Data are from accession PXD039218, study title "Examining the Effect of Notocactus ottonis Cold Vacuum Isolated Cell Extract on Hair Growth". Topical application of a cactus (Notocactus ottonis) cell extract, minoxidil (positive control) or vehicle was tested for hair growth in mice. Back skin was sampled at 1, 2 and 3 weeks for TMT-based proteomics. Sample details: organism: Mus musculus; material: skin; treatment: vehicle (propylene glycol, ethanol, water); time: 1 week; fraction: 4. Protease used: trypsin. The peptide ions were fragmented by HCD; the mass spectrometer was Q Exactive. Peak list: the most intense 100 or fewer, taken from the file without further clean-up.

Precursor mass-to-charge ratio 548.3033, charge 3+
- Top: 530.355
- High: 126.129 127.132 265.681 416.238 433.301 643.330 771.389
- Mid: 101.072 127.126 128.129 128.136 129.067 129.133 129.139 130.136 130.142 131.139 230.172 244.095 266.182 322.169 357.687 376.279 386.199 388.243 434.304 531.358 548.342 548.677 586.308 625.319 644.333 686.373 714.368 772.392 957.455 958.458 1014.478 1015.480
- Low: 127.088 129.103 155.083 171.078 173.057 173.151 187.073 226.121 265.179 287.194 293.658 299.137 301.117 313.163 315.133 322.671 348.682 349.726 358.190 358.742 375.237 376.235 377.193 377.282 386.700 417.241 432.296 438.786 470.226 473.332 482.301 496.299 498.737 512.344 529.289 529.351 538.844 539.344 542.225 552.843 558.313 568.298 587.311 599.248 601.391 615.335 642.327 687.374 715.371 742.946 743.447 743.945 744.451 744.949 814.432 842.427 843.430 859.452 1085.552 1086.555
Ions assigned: 376.279 y1; 433.301 y2; 530.355 y3; 265.681 y3++; 287.194 b1; 416.238 b2; 529.289 b3; 586.308 b4; 643.330 b5; 714.368 b6; 771.389 b7; 842.427 b8; 957.455 b9; 1014.478 b10; 512.344 y3-H2O; 568.298 b4-H2O; 625.319 b5-H2O; 388.243 a2; 558.313 a4; 615.335 a5; 686.373 a6; 814.432 a8; 101.072 internal GA-CO; 127.088 internal PG-CO; 129.067 internal GA; 155.083 internal PG; 171.078 internal P[Oxidation]G; 173.057 internal DG; 187.073 internal AD; 244.095 internal GAD; 299.137 internal P[Oxidation]GGA; 301.117 internal GADG; 315.133 internal AGAD; 230.172 tag ion; 126.129 reporter ion; 127.126 reporter ion; 127.132 reporter ion; 128.129 reporter ion; 128.136 reporter ion; 129.133 reporter ion; 129.139 reporter ion; 130.136 reporter ion; 130.142 reporter ion; 131.139 reporter ion; 266.182 y3++ iso1; 377.282 y1 iso1; 417.241 b2 iso1; 434.304 y2 iso1; 531.358 y3 iso1; 587.311 b4 iso1; 644.333 b5 iso1; 687.374 a6 iso1; 715.371 b6 iso1; 772.392 b7 iso1; 843.430 b8 iso1; 958.458 b9 iso1; 1015.480 b10 iso1
Hits: {"[TMT6plex]-GEP[Oxidation]GGAGADGVPGK[TMT6plex]": "more likely than not, 75%"}
Precursor neutral mass: 1641.888 Da